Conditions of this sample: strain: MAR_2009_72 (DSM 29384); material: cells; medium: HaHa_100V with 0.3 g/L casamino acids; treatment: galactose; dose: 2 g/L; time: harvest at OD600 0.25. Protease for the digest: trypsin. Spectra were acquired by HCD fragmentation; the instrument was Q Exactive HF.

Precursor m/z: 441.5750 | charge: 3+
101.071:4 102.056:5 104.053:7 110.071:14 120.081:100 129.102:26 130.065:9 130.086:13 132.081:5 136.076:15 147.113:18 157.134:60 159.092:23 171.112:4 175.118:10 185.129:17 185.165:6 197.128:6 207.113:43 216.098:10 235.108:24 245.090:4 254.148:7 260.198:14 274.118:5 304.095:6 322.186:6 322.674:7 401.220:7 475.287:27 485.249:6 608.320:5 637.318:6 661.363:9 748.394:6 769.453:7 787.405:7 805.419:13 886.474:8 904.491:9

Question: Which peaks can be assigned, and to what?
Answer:
mz,ion
147.113,y1
260.198,y2
475.287,y4
661.363,y5
748.394,y6
805.419,y7
904.491,y8
185.129,b2
129.102,y1-H2O
130.086,y1-NH3
322.186,y5-H2O^2
322.674,y5-NH3^2
787.405,y7-H2O
886.474,y8-H2O
254.148,b3-H2O
401.220,b4-H2O
157.134,a2
207.113,SF-CO internal
216.098,SQ internal
235.108,SF internal
274.118,SW internal
101.071,Q immonium
120.081,F immonium
159.092,W immonium

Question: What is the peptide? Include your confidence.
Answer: AISFVGSWSQLK (confidence 0.99)